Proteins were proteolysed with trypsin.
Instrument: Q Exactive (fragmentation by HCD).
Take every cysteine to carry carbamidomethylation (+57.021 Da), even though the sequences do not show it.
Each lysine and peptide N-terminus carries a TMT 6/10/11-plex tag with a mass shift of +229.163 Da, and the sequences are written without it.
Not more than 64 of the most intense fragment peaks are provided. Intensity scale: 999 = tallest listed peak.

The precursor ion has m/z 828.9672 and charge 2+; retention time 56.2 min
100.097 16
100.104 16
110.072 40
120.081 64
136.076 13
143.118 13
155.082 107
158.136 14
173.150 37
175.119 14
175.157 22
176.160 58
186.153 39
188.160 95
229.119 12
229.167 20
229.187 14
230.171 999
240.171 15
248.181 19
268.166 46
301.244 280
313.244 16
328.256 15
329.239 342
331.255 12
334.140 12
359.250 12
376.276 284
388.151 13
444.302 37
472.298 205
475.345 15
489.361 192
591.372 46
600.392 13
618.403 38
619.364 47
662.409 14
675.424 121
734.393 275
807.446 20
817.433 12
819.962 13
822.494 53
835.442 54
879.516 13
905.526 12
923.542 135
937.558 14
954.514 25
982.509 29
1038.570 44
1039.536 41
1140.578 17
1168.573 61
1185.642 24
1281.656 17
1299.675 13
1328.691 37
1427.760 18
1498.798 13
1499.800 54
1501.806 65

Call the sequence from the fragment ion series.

The precursor sits at m/z 828.9672 with charge 2+, so the neutral mass is 1655.920 Da.

Beginning at water plus a proton (19.018), read the y ions from the C-terminus:
y1 376.276: +357.258 = K(+229.16)
y2 489.361: +113.085 = L/I
y3 618.403: +129.042 = E
y4 675.424: +57.021 = G
y5 822.494: +147.070 = F
y6 923.542: +101.048 = T
y7 1038.570: +115.028 = D
y8 1185.642: +147.072 = F
y9 1328.691: +143.049 = E(+14.02)
Remaining mass between the last y ion and MH+: 328.24 = V with the terminal +229.16

Stepping through the b ions from the N-terminus, beginning from a proton (1.007):
b1 329.239: +328.232 = V with the terminal +229.16
b2 472.298: +143.059 = E(+14.02)
b3 619.364: +147.066 = F
b4 734.393: +115.029 = D
b5 835.442: +101.049 = T
b6 982.509: +147.067 = F
b7 1039.536: +57.027 = G
b8 1168.573: +129.037 = E
b9 1281.656: +113.083 = L/I
Step from the last b ion to MH+ less water: 357.26 = K(+229.16)

Assigned peptide VE(me)FDTFGELK, theoretical mass 1655.918 Da. Caveat: nothing in these steps tells L from I.

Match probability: 90%
Annotation:
120.081: Imm-F
230.171: intact tag
301.244: a1
329.239: b1
334.140: int FGE
359.250: y1-NH3
376.276: y1
444.302: a2
472.298: b2
489.361: y2
591.372: a3
600.392: y3-H2O
618.403: y3
619.364: b3
675.424: y4
734.393: b4
807.446: a5
817.433: b5-H2O
819.962: precursor-H2O++
822.494: y5
835.442: b5
905.526: y6-H2O
923.542: y6
954.514: a6
982.509: b6
1038.570: y7
1039.536: b7
1140.578: a8
1168.573: b8
1185.642: y8
1281.656: b9
1328.691: y9